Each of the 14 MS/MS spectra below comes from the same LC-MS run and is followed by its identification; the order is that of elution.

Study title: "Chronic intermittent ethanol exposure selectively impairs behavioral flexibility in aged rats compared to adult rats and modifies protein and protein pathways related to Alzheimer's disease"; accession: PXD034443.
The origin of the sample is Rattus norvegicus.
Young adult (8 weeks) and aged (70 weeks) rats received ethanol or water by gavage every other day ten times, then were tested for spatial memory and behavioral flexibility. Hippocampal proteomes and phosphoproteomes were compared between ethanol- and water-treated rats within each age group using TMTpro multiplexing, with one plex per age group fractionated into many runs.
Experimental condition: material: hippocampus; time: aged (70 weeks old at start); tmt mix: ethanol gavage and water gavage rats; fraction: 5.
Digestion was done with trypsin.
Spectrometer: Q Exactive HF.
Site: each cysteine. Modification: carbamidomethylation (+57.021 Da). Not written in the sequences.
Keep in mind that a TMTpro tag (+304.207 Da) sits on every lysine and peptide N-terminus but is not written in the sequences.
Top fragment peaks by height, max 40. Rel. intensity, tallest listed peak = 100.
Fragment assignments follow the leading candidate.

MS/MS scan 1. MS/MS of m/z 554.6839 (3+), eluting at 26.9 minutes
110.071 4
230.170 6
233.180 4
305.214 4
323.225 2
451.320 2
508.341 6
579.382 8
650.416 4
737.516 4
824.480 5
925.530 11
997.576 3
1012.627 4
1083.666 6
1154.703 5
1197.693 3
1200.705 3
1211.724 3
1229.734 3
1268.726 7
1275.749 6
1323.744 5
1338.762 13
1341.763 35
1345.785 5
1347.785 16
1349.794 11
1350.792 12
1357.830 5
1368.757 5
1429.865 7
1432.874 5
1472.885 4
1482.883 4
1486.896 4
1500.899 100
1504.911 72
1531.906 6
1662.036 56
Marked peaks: 451.320 -> y1 | 508.341 -> y2 | 579.382 -> y3 | 650.416 -> y4 | 824.480 -> y6 | 925.530 -> y7 | 737.516 -> b1 | 1012.627 -> b4 | 1083.666 -> b5 | 1154.703 -> b6 | 1211.724 -> b7 | 1662.036 -> parent | 305.214 -> tag ion
First choice: KTSSAAGK (prob. 90%)

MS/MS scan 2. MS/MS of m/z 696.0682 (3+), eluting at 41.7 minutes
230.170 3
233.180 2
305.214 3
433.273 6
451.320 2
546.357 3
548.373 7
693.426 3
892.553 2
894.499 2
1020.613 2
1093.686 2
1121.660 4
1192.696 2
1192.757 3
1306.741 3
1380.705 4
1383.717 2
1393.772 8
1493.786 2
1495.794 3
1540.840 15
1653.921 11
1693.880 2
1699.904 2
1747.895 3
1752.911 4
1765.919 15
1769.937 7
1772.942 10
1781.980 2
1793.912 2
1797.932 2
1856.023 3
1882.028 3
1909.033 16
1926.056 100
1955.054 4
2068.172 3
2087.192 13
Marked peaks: 451.320 -> y1 | 548.373 -> y2 | 892.553 -> y5 | 1020.613 -> y6 | 1121.660 -> y7 | 1192.696 -> y8 | 1306.741 -> y9 | 1393.772 -> y10 | 1540.840 -> y11 | 1653.921 -> y12 | 433.273 -> b1 | 546.357 -> b2 | 693.426 -> b3 | 894.499 -> b5 | 305.214 -> tag ion
First choice: QIFSNATQTSRPK (prob. 99%)

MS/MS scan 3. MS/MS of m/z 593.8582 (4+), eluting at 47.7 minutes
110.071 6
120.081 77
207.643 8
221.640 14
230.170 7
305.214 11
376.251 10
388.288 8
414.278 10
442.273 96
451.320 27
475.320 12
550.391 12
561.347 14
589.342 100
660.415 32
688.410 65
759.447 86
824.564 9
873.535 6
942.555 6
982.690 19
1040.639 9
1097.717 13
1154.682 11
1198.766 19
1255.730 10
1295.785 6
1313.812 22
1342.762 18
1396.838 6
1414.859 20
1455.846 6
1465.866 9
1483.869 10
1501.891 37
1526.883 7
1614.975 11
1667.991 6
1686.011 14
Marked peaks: 451.320 -> y1 | 550.391 -> y2 | 982.690 -> y3 | 1097.717 -> y4 | 1198.766 -> y5 | 442.273 -> b1 | 221.640 -> b1++ | 589.342 -> b2 | 688.410 -> b3 | 759.447 -> b4 | 1295.785 -> y6-NH3 | 1396.838 -> y7-NH3 | 1483.869 -> y8-NH3 | 1667.991 -> y10-NH3 | 414.278 -> a1 | 561.347 -> a2 | 660.415 -> a3 | 110.071 -> imm. H | 120.081 -> imm. F | 305.214 -> tag ion
First choice: HFVALSTNTDKVK (prob. 99%)

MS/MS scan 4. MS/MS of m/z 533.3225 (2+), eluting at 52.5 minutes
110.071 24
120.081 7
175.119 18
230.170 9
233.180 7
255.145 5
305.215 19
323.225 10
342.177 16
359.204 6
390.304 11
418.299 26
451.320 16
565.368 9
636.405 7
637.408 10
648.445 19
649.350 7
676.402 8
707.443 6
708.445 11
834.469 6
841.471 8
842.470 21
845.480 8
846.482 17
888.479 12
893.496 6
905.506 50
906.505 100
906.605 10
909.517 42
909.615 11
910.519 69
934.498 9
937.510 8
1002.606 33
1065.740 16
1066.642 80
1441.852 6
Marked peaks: 175.119 -> y1 | 359.204 -> y3 | 418.299 -> b1 | 565.368 -> b2 | 636.405 -> b3 | 707.443 -> b4 | 342.177 -> y3-NH3 | 390.304 -> a1 | 120.081 -> imm. F | 305.215 -> tag ion
First choice: LFAAPSR (prob. 90%)

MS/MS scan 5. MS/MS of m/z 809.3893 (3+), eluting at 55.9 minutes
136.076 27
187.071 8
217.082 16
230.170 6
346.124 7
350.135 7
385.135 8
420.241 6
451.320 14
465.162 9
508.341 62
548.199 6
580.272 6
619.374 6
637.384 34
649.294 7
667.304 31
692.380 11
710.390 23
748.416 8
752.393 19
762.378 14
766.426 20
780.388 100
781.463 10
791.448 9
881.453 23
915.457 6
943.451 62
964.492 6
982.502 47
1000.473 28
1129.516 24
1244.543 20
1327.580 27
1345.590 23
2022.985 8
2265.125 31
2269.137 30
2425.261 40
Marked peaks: 451.320 -> y1 | 508.341 -> y2 | 637.384 -> y3 | 766.426 -> y4 | 881.453 -> y5 | 982.502 -> y6 | 420.241 -> b1 | 580.272 -> b2 | 667.304 -> b3 | 780.388 -> b4 | 943.451 -> b5 | 1000.473 -> b6 | 1129.516 -> b7 | 1244.543 -> b8 | 1345.590 -> b9 | 619.374 -> y3-H2O | 748.416 -> y4-H2O | 964.492 -> y6-H2O | 649.294 -> b3-H2O | 762.378 -> b4-H2O | 1327.580 -> b9-H2O | 752.393 -> a4 | 915.457 -> a5 | 187.071 -> GE internal | 217.082 -> DT internal | 346.124 -> EDT internal | 350.135 -> YGE internal | 465.162 -> YGED internal | 136.076 -> imm. Y
First choice: DCSIYGEDTVTDEEGK (prob. 99%)

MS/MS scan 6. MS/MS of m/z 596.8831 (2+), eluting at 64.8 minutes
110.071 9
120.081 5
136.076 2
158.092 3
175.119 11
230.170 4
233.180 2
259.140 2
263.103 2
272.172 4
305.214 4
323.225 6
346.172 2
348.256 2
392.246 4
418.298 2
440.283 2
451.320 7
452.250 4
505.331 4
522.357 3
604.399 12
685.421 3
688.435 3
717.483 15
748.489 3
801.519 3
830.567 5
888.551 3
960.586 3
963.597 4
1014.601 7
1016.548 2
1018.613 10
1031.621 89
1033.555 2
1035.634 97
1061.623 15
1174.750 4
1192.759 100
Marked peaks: 175.119 -> y1 | 688.435 -> y6 | 801.519 -> y7 | 392.246 -> b1 | 505.331 -> b2 | 604.399 -> b3 | 717.483 -> b4 | 830.567 -> b5 | 158.092 -> y1-NH3 | 259.140 -> y2-NH3 | 346.172 -> y3-NH3 | 1192.759 -> parent | 305.214 -> tag ion
First choice: SIVLLSTR (prob. 90%)

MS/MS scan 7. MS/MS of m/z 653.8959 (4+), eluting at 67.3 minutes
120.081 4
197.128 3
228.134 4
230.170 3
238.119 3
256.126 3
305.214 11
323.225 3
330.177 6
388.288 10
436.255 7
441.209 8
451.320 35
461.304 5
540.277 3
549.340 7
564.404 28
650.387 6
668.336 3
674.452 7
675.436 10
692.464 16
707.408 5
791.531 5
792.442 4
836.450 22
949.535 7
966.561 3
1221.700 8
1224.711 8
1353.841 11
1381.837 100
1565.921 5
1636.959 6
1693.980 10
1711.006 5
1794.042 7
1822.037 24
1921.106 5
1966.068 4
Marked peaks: 451.320 -> y1 | 564.404 -> y2 | 692.464 -> y3 | 791.531 -> y4 | 436.255 -> b1 | 549.340 -> b2 | 650.387 -> b3 | 707.408 -> b4 | 836.450 -> b5 | 949.535 -> b6 | 1381.837 -> b7 | 1565.921 -> b9 | 1636.959 -> b10 | 1693.980 -> b11 | 1822.037 -> b12 | 1921.106 -> b13 | 674.452 -> y3-H2O | 675.436 -> y3-NH3 | 1353.841 -> a7 | 1794.042 -> a12 | 228.134 -> QV internal | 441.209 -> PSAGQ internal | 540.277 -> PSAGQV internal | 305.214 -> tag ion
First choice: MITGEIKPSAGQVQLK (prob. 99%)

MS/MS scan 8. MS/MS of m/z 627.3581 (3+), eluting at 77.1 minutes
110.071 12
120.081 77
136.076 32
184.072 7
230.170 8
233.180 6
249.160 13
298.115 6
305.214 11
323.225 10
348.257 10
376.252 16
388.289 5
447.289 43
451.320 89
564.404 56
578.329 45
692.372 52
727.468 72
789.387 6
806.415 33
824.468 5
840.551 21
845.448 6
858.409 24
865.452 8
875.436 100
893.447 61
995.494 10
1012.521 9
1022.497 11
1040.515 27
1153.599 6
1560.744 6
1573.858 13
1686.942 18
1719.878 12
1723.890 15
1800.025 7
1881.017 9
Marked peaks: 451.320 -> y1 | 564.404 -> y2 | 727.468 -> y3 | 840.551 -> y4 | 376.252 -> b1 | 447.289 -> b2 | 578.329 -> b3 | 692.372 -> b4 | 806.415 -> b5 | 893.447 -> b6 | 1040.515 -> b7 | 1153.599 -> b8 | 789.387 -> b5-NH3 | 875.436 -> b6-H2O | 1022.497 -> b7-H2O | 348.257 -> a1 | 865.452 -> a6 | 1012.521 -> a7 | 120.081 -> imm. F | 136.076 -> imm. Y | 305.214 -> tag ion
First choice: AAMNNSFIYIK (prob. 99%)

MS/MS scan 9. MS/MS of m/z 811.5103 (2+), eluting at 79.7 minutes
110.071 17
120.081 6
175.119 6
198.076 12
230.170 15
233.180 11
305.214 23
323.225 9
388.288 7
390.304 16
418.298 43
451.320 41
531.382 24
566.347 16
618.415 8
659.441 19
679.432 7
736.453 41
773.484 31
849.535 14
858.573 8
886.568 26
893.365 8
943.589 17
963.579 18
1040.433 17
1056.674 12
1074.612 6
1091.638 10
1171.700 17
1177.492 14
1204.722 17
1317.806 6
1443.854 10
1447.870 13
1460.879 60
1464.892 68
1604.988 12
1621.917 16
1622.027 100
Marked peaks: 451.320 -> y1 | 566.347 -> y2 | 679.432 -> y3 | 736.453 -> y4 | 849.535 -> y5 | 963.579 -> y6 | 1091.638 -> y7 | 1204.722 -> y8 | 418.298 -> b1 | 531.382 -> b2 | 659.441 -> b3 | 773.484 -> b4 | 886.568 -> b5 | 943.589 -> b6 | 1056.674 -> b7 | 1171.700 -> b8 | 1074.612 -> y7-NH3 | 390.304 -> a1 | 858.573 -> a5 | 305.214 -> tag ion
First choice: LLQNIGIDK (prob. 99%)

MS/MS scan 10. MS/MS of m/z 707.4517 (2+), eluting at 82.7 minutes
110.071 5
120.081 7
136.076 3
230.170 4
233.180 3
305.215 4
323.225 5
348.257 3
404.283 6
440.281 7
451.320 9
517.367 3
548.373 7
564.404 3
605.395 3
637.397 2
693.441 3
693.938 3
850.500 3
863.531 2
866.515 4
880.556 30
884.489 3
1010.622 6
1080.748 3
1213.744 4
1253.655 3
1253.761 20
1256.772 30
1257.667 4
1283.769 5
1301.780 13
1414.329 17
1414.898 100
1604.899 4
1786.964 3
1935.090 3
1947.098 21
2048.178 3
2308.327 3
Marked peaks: 451.320 -> y1 | 564.404 -> y2 | 693.441 -> y3 | 1010.622 -> y6 | 404.283 -> b1 | 517.367 -> b2 | 850.500 -> b5 | 120.081 -> imm. F | 305.215 -> tag ion
First choice: VLGFELK (prob. 85%)

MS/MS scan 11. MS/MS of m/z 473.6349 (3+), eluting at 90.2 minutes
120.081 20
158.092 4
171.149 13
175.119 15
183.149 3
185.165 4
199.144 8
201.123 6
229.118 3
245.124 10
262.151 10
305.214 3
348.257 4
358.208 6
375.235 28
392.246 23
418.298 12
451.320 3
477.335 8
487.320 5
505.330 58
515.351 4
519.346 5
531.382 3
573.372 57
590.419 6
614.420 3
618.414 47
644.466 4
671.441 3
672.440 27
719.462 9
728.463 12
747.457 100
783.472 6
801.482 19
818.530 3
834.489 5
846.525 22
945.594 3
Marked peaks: 175.119 -> y1 | 262.151 -> y2 | 375.235 -> y3 | 573.372 -> y5 | 672.440 -> y6 | 801.482 -> y7 | 392.246 -> b1 | 505.330 -> b2 | 618.414 -> b3 | 747.457 -> b4 | 846.525 -> b5 | 945.594 -> b6 | 158.092 -> y1-NH3 | 245.124 -> y2-NH3 | 358.208 -> y3-NH3 | 783.472 -> y7-H2O | 487.320 -> b2-H2O | 477.335 -> a2 | 590.419 -> a3 | 719.462 -> a4 | 818.530 -> a5 | 171.149 -> VV-CO internal | 199.144 -> VV internal | 201.123 -> LS internal | 229.118 -> EV internal | 305.214 -> tag ion
First choice: SLLEVVVLSR (prob. 99%)

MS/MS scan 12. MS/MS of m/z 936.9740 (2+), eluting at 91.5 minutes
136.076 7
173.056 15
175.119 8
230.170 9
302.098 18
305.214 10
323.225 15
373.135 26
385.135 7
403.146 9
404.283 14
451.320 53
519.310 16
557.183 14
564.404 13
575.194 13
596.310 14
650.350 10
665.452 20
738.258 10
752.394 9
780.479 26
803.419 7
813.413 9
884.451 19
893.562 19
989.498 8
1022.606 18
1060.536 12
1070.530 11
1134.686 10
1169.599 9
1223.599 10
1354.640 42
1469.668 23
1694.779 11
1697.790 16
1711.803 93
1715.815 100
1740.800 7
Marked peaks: 175.119 -> y1 | 803.419 -> y7 | 989.498 -> y8 | 1060.536 -> y9 | 1223.599 -> y10 | 1354.640 -> y11 | 1469.668 -> y12 | 404.283 -> b1 | 519.310 -> b2 | 650.350 -> b3 | 813.413 -> b4 | 884.451 -> b5 | 1070.530 -> b6 | 1169.599 -> b7 | 136.076 -> imm. Y | 305.214 -> tag ion
First choice: VDMYAWVLQAGCR (prob. 99%)

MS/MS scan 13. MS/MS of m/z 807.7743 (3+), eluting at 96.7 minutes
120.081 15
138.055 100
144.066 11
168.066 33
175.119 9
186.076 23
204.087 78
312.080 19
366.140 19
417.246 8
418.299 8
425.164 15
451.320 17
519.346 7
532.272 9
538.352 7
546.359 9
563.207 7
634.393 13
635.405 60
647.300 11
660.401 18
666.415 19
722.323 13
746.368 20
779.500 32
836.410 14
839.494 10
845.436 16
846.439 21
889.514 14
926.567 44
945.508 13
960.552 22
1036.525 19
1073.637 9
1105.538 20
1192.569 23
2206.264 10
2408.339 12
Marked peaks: 175.119 -> y1 | 722.323 -> y6 | 418.299 -> b1 | 546.359 -> b2 | 660.401 -> b3
First choice: LQNLDALSNLTVLSMQSNR (prob. 90%)

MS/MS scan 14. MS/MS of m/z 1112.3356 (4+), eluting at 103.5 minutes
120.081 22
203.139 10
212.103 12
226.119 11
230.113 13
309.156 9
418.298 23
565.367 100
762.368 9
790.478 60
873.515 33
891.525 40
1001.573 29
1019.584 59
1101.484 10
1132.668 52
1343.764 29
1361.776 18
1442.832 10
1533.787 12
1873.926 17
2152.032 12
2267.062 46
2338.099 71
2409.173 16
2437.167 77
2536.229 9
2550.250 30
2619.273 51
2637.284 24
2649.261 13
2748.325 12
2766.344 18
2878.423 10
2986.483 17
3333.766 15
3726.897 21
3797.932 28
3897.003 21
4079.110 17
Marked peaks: 203.139 -> y2 | 2986.483 -> y24 | 418.298 -> b1 | 565.367 -> b2 | 790.478 -> b4 | 891.525 -> b5 | 1019.584 -> b6 | 1132.668 -> b7 | 1361.776 -> b9 | 3333.766 -> b24 | 3726.897 -> b27 | 3797.932 -> b28 | 3897.003 -> b29 | 873.515 -> b5-H2O | 1001.573 -> b6-H2O | 1343.764 -> b9-H2O | 1442.832 -> b10-H2O | 4079.110 -> b31-H2O | 212.103 -> PN internal | 226.119 -> PQ internal | 230.113 -> QT internal | 120.081 -> imm. F
First choice: LFPQTQIQTVPNAGHWVHSDKPQDFMDAVISFLA (prob. 90%)